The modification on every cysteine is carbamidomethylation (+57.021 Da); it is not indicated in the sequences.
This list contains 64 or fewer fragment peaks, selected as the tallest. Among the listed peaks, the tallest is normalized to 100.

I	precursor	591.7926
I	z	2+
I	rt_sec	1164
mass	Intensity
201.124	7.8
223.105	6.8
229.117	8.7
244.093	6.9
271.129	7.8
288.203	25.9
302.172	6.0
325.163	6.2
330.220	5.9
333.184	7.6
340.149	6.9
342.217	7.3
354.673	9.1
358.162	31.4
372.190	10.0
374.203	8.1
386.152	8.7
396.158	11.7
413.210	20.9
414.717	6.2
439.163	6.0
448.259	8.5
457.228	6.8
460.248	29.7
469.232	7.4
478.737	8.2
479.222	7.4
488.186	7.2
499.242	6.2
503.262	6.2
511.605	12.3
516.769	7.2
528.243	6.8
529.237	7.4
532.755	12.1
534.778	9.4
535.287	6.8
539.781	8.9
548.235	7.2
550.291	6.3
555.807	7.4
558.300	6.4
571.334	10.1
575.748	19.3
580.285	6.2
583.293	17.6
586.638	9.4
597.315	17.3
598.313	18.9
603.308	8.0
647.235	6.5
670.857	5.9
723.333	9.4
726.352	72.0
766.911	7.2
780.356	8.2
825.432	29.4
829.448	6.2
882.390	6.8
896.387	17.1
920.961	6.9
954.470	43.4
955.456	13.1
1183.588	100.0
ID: DIEVEHGDLR
Match confidence: 99%
Modified residues: none | Formula: C49H79N15O19 | Calculated mass: 1181.5677 Da | Mass error: +2.5 ppm | Backbone bonds with an ion: 7 of 9 | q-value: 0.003 | Source protein: Biotin carboxyl carrier protein of acetyl-CoA carboxylase (accB, Q57DK2) | Residues: 27-36 | Taxon: Brucella abortus | Order not shown by the fragments: D1-I2, L9-R10
Assignments:
a2 201.12
b2 229.12
y2 288.20
b3-H2O 340.15
y6-H2O++ 354.67
b3 358.16
y7++ 413.21
b4 457.23
y4 460.25
y5-NH3 580.29
y5 597.32
b6 723.33
y6 726.35
b7 780.36
y7 825.43
y8 954.47

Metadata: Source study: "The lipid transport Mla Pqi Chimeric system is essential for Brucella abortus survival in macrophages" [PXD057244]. The sample material stems from Brucella abortus. Recorded for this sample: material: cell lysate; extract: Strep-tag affinity pull-down of MpcA (MagStrep XT beads). Proteolytic enzyme: trypsin. Mass spectrometer: timsTOF Pro.